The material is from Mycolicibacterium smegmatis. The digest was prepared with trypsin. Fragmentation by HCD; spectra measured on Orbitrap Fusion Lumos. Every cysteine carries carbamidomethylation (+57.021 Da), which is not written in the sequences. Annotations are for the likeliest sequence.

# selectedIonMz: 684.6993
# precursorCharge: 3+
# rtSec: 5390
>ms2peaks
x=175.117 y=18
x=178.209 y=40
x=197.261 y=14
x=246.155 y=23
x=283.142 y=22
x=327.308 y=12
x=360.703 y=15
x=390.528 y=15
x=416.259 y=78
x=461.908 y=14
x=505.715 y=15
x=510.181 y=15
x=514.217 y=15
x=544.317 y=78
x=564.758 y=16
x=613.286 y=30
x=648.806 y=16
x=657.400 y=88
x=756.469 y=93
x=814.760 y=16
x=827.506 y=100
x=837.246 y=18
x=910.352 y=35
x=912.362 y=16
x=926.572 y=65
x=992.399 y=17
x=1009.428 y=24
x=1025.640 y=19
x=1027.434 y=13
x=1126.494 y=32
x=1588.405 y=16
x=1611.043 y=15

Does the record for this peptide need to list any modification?
The answer is no.

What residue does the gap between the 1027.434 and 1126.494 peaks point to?
The gap equals 99.060 and corresponds to valine (V), which has a residue mass of 99.068.

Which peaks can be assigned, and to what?
175.12 (y1), 246.16 (y2), 416.26 (y4), 544.32 (y5), 657.40 (y6), 756.47 (y7), 827.51 (y8), 926.57 (y9), 1025.64 (y10), 1027.43 (b9), 1126.49 (b10), 910.35 (b8-H2O), 1009.43 (b9-H2O), 283.14 (a2)

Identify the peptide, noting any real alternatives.
YFNTDAESVVVAVLQGLAR (0.99)

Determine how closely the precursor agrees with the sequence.
The m/z calculates to 684.6969, so the error is +3.6 ppm.

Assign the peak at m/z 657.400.
The signal at m/z 657.400 is annotated y6: the last 6 residues (LQGLAR), charge 1+.

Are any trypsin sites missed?
It has none.